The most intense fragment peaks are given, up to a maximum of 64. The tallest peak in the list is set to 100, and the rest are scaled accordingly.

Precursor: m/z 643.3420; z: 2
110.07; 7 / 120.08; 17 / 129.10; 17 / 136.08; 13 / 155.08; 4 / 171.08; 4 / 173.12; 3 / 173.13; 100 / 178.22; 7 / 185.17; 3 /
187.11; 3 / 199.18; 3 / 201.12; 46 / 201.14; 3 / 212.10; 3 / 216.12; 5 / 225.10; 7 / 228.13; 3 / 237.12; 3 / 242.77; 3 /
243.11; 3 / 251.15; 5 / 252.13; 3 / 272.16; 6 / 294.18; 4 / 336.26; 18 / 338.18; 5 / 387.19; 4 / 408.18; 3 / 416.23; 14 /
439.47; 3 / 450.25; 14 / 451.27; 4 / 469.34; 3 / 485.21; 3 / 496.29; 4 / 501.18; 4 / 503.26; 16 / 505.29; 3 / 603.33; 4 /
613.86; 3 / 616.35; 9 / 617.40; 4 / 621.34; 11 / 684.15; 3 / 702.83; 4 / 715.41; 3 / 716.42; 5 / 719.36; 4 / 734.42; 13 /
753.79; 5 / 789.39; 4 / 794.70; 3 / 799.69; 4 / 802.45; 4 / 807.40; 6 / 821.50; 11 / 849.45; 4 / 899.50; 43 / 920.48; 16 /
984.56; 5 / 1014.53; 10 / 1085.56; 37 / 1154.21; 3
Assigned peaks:
  416.23 y3 +HLF
  503.26 y4 +S
  616.35 y5 +I
  715.41 y6 +V
  802.45 y7 +S
  899.50 y8 +P
  450.25 y8++
  1014.53 y9 +D
  1085.56 y10 +A
  201.12 b2 +TV
  272.16 b3 +A
  387.19 b4 +D
  173.13 a2
  187.11 internal SV
  225.10 internal SH
  251.15 internal HL
  338.18 internal ISH
  451.27 internal ISHL
  621.34 internal PSVISH
  110.07 imm H
  120.08 imm F
Potential peptides:
#1 TVADPSVISHLF [99%]
Modified residues: none
Chemical formula: C59H92N14O18
Explained intensity: 62%
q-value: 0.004
Source protein: Acetyl-coenzyme A synthetase, cytoplasmic (ACSS2, Q9NR19)
Protein positions: 682-693
Organism: Homo sapiens
Observed mass: 1284.669 Da
Residues the ladder does not order: T1-V2, H10-F12

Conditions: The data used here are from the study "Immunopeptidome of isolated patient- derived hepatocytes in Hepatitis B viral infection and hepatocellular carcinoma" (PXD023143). The sample comes from Homo sapiens. Recorded for this sample: extract: HLA-I bound peptides (immunoprecipitation). Take into account that no protease digestion was applied to these peptides. The spectra come from Orbitrap Fusion Lumos, and fragmentation was by HCD.